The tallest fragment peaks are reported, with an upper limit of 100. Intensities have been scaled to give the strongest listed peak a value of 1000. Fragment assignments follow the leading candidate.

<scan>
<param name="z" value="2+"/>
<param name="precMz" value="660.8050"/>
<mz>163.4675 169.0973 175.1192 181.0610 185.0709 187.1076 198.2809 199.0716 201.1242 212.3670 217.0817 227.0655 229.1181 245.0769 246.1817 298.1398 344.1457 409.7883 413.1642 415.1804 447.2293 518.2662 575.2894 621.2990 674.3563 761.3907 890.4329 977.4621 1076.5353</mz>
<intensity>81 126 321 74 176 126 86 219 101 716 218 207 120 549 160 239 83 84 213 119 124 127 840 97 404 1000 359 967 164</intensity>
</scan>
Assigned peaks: 175.1192 = y1 +R, 447.2293 = y4 +SGQ, 518.2662 = y5 +A, 575.2894 = y6 +G, 674.3563 = y7 +V, 761.3907 = y8 +S, 890.4329 = y9 +E, 977.4621 = y10 +S, 1076.5353 = y11 +V, 245.0769 = b2 +ED, 344.1457 = b3 +V, 227.0655 = b2-H2O, 413.1642 = b4-H2O, 217.0817 = a2, 169.0973 = int. VS-H2O, 187.1076 = int. VS
Top hit: EDVSESVGASGQR - very strong, 99%
Precursor error: +0.1 ppm | Explained intensity: 72% | Bonds covered: 9 of 12 | Species: Homo sapiens | Order not fixed by the main ion series: E1-D2, S10-Q12

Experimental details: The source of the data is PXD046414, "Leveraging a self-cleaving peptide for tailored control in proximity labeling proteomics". Derived from Homo sapiens. Conditions of this sample: material: cells; extract: streptavidin pull-down of biotinylated proteins. The protein sample was treated with trypsin for digestion. The measurements were made on Q Exactive HF. The software merged each recognised isotope cluster into one peak at charge 1.